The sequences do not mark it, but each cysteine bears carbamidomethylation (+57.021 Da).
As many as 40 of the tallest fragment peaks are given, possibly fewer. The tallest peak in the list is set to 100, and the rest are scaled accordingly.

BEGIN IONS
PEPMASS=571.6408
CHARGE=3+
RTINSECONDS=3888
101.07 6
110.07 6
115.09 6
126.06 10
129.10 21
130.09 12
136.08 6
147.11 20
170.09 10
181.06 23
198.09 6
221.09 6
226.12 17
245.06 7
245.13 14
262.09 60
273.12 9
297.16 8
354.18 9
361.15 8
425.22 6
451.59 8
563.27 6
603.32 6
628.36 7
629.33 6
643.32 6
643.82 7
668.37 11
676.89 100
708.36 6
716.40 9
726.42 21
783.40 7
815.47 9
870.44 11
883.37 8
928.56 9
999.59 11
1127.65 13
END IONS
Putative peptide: NM(ox)VPQQALVIRNGEK
Assignment confidence: 99%
Close rivals: none in contention
Monoisotopic mass: 1711.9039 Da
Precursor error: -2.0 ppm
Explained intensity: 72%
Cleavages seen: 10 of 14
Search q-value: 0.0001
Source protein: Sodium/potassium-transporting ATPase subunit alpha-1 (ATP1A1, P05023)
Residues: 163-177
Neutral mass: 1711.901 Da
Order not shown by the fragments: N1-M2, R11-E14
Fragment matches:
imm. Q: 101.07
y1-H2O: 129.10
y1-NH3: 130.09
y1: 147.11
b2-CH4SO: 198.09
PQ internal: 226.12
b2-NH3: 245.06
b2: 262.09
b3-CH4SO: 297.16
PQQ internal: 354.18
b3: 361.15
PQQA internal: 425.22
y12+++: 451.59
y5: 603.32
y11++: 628.36
y12-NH3++: 668.37
y12++: 676.89
y6: 716.40
y13++: 726.42
y7: 815.47
y8: 928.56
y9: 999.59
y10: 1127.65

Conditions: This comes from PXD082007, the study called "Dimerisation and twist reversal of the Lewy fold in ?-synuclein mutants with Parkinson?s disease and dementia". Organism: Homo sapiens. Conditions of this sample: material: brain; extract: sarkosyl-insoluble fraction; method: label-free LC-MS/MS, Q Exactive Plus. The proteins were cleaved with trypsin. Frag. method: HCD.